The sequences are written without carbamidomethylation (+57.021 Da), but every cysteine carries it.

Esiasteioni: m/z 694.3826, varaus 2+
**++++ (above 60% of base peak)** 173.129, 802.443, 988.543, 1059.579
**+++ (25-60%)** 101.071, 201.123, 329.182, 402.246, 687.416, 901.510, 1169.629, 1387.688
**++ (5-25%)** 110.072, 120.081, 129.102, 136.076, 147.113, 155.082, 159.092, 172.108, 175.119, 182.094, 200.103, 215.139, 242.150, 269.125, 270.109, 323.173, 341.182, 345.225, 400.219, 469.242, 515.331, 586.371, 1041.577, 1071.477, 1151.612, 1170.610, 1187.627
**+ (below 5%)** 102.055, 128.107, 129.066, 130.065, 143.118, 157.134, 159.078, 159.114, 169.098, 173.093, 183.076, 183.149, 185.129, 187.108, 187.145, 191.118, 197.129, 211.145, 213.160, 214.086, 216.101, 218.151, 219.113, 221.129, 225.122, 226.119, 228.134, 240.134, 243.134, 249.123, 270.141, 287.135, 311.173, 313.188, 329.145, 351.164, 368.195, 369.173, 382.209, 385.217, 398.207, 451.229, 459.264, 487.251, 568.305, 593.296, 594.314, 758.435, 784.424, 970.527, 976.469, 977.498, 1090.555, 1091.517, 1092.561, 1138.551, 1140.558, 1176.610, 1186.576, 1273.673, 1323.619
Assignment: SLQASVDTAIGGLR
ID confidence: almost certain, 99%
Calculated monoisotopic mass: 1386.7467 Da
Backbone bonds with an ion: 11 of 13
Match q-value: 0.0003
Source protein: Transport protein USO1 (SMACR_09359, A0A8S8ZFR5)
Location: 1246-1259
Taxon: Sordaria macrospora
Precursor neutral mass: 1386.751 Da
Order not shown by the fragments: S1-L2, G12-L13
Peaks accounted for: immonium Q 101.071 | TA-H2O internal 155.082 | AI-CO internal 157.134 | AS internal 159.078 | SV-CO internal 159.114 | SV-H2O internal 169.098 | QA-CO internal 172.108 | TA internal 173.093 | a2 173.129 | y1 175.119 | AI internal 185.129 | SV internal 187.108 | QA internal 200.103 | b2 201.123 | IGG internal 228.134 | LQ internal 242.150 | QAS-H2O internal 269.125 | QAS internal 287.135 | b3-H2O 311.173 | LQA internal 313.188 | b3 329.182 | y3 345.225 | b4-H2O 382.209 | y4-NH3 385.217 | b4 400.219 | y4 402.246 | b5-H2O 469.242 | b5 487.251 | y5 515.331 | b6-H2O 568.305 | y6 586.371 | y7 687.416 | y8-H2O 784.424 | y8 802.443 | y9 901.510 | y10-H2O 970.527 | y10 988.543 | y11-H2O 1041.577 | y11 1059.579 | y12-H2O 1169.629 | y12-NH3 1170.610

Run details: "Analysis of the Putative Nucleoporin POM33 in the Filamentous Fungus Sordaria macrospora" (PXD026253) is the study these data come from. The origin of the sample is Sordaria macrospora. Experimental condition: material: mycelium; medium: biomalt maize medium (BMM), liquid; time: 3 days growth; extract: anti-TagRFP-T pulldown, in-gel tryptic digest. Digestion of the proteins employed trypsin. Instrument of acquisition: Q Exactive HF. The peak lists were processed by MaxQuant, which moves fragments of known charge to their 1+ m/z.